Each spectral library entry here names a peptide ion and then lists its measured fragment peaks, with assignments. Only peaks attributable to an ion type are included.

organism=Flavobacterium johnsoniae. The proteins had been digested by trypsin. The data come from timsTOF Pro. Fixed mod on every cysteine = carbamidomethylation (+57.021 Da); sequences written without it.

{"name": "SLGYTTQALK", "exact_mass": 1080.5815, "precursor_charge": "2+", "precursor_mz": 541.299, "data": [[260.194, 1, "y2"], [313.185, 2, "int. QAL"], [331.234, 4, "y3"], [334.177, 1, "int. LGY"], [402.198, 2, "int. TTQA"], [421.215, 2, "b4"], [442.267, 2, "y4-NH3"], [459.294, 2, "y4"], [522.254, 1, "b5"], [560.339, 8, "y5"], [661.387, 31, "y6"], [824.454, 17, "y7"], [863.459, 8, "y8-H2O"], [881.473, 100, "y8"], [994.557, 3, "y9"]]}
How sure: 0.99